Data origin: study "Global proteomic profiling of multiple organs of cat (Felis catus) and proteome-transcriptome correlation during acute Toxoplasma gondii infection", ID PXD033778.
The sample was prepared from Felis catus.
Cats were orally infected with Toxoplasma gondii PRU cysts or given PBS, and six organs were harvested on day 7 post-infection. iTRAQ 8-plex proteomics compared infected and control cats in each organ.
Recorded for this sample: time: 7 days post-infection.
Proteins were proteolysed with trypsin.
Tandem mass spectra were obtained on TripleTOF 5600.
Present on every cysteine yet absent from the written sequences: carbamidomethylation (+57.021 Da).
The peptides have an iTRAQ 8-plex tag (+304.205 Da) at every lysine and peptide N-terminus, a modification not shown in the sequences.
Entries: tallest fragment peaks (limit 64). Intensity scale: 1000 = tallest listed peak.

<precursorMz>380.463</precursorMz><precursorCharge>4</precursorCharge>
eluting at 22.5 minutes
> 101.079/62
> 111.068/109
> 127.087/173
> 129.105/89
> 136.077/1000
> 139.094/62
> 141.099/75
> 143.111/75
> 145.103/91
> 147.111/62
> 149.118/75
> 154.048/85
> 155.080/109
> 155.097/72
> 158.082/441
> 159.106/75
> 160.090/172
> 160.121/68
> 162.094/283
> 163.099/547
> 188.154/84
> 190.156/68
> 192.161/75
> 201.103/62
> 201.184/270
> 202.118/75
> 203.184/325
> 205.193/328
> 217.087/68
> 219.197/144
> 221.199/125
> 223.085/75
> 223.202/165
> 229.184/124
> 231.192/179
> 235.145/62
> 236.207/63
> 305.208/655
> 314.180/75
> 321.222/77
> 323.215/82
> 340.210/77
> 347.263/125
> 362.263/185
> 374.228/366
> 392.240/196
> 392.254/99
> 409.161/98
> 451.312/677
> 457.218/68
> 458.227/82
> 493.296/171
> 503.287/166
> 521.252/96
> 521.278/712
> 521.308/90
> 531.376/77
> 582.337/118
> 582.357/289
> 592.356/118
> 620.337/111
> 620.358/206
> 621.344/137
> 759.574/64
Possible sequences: {"SEVYGPMK": "99%"}
Modifications: only the fixed ones
Elemental formula: C54[13C]14H111N15[15N]2O19S
Monoisotopic mass: 1517.8373 Da
Share of listed intensity explained: 37%
Bonds covered: 6 of 7
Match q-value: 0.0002
From protein: Aminopeptidase N (ANPEP, P79171)
Measured neutral mass: 1517.823 Da
Peaks accounted for: imm(Y) = 136.077, cleaved tag = 305.208, y3++ = 340.210, b1+ = 392.240, y1+ = 451.312, a2+ = 493.296, b2+ = 521.278, y2+ = 582.357, a3+ = 592.356, b3+ = 620.358